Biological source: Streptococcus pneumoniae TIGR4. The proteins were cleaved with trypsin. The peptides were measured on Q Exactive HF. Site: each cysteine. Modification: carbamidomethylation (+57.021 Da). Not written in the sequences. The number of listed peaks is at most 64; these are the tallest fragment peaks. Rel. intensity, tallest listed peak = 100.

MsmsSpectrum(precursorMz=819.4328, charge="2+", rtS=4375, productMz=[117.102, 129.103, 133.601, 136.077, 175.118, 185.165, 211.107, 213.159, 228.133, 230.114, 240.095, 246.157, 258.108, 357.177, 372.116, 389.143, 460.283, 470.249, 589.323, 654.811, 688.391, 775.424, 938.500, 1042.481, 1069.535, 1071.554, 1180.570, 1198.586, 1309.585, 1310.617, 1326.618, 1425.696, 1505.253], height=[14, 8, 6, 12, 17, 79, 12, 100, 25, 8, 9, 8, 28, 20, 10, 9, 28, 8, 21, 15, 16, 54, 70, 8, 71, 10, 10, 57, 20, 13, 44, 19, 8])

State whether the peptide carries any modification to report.
No, there is none to report.

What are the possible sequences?
1. VLVQEMYSVETLAR: very strong

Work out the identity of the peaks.
213.159 b2
185.165 a2
1069.535 y9
938.500 y8
1198.586 y10
775.424 y7
1326.618 y11
460.283 y4
258.108 QE internal
228.133 VQ internal
589.323 y5
357.177 VQE internal
1309.585 y11-NH3
1425.696 y12
175.118 y1
688.391 y6
654.811 y11-H2O++
136.077 imm(Y)
1180.570 y10-H2O
240.095 QE-H2O internal
246.157 y2
230.114 QE-CO internal

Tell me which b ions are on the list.
b2.